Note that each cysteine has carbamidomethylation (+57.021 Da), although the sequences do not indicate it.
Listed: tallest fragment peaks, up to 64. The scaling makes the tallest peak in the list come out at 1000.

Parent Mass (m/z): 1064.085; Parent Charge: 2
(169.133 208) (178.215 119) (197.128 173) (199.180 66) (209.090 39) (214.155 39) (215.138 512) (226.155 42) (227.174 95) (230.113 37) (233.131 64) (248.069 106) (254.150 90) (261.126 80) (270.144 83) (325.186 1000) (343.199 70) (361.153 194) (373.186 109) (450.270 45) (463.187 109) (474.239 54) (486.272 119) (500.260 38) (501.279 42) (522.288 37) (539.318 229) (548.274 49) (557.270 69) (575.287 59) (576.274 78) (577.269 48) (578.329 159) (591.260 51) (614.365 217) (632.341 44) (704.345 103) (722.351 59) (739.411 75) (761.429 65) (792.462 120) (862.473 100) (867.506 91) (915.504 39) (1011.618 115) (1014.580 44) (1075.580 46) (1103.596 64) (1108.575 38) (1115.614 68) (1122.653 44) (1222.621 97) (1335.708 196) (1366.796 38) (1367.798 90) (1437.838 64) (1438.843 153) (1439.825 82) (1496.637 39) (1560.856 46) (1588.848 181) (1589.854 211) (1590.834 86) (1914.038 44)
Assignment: SCLITFKPGAFIPGVPVQPV
P(correct): 99%
Modified residues: only the fixed ones; From protein: Lysophosphatidylcholine acyltransferase 2 (LPCAT2, Q7L5N7); Protein positions: 227-246; Measured neutral mass: 2126.155 Da
Labelled peaks:
* 325.186 = y3-H2O+
* 215.138 = y2+
* 539.318 = y5+
* 1589.854 = b15+ M+1
* 1335.708 = b12+
* 361.153 = b3+
* 1588.848 = b15+
* 197.128 = y2-H2O+
* 578.329 = internal PGVPVQ
* 792.462 = y8+
* 486.272 = internal PGAFI
* 373.186 = internal PGAF
* 248.069 = b2+
* 704.345 = b6-H2O+
* 1222.621 = b11+
* 254.150 = internal PGV
* 343.199 = y3+
* 557.270 = b5-H2O+
* 722.351 = b6+
* 575.287 = b5+
* 474.239 = b4+
* 1560.856 = a15+
* 450.270 = internal PGVPV
* 522.288 = y5-NH3+

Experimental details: Taxonomy: Homo sapiens. Conditions of this sample: material: retinal pigment epithelium, organelle-enriched fraction; clinical group: early AMD (Minnesota Grading System stage 2). The enzyme used for digestion was trypsin. Acquisition instrument: Orbitrap Fusion Lumos.